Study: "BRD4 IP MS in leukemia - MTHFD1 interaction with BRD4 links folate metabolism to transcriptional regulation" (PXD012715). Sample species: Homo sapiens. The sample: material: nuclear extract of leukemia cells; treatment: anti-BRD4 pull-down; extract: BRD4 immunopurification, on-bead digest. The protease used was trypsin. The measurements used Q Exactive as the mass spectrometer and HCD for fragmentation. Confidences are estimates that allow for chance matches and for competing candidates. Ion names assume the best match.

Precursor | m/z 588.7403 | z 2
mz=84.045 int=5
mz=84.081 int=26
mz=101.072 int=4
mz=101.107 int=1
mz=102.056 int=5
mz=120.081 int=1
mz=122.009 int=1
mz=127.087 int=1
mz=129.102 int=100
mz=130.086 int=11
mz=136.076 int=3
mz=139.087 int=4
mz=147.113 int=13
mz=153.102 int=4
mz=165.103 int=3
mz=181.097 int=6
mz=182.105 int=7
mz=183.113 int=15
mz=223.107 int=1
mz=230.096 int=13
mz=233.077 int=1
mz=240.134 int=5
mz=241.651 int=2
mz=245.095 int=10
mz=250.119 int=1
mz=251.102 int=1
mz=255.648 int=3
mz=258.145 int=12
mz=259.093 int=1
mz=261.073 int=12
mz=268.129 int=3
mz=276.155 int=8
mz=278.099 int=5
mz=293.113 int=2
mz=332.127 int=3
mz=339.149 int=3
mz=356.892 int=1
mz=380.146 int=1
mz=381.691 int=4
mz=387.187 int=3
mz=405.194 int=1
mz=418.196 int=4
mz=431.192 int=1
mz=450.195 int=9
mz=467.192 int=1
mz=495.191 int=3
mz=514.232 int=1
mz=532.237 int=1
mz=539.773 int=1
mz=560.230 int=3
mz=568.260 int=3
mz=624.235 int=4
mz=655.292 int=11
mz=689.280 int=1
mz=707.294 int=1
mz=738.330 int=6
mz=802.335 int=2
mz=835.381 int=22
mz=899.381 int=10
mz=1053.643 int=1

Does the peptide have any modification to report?
Yes, it carries methylthio (MMTS) blocking on C1 and oxidation on M4.

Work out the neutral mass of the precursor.
Result 1175.466 Da; calc: (m/z − 1.00728) × 2.

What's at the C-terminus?
Lysine [K].

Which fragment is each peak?
y1 +K = 147.11; y2 +E = 276.16; y3 +E = 405.19; y4 +Y = 568.26; y5 +S = 655.29; y6 +M(+15.99) = 802.34; y7 +P = 899.38; y7 2+ = 450.20; b2 +C(+45.99)K = 278.10; y1-H2O = 129.10; y1-NH3 = 130.09; y2-H2O = 258.15; y3-H2O = 387.19; y6-CH4SO = 738.33; y7-CH4SO = 835.38; y7-CH4SO 2+ = 418.20; b2-NH3 = 261.07; a1 = 122.01; internal PM(+15.99)S = 332.13; internal SYE = 380.15; internal PM(+15.99)SY = 495.19; internal PM(+15.99)SYE = 624.24; immonium E-H2O = 84.05; immonium K-NH3 = 84.08; immonium K = 101.11; immonium E = 102.06; immonium Y = 136.08

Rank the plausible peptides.
1. C(+45.99)KPM(+15.99)SYEEK | 99%

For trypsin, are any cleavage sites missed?
There are none.

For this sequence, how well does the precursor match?
0.0 ppm, based on a calculated m/z of 588.7403.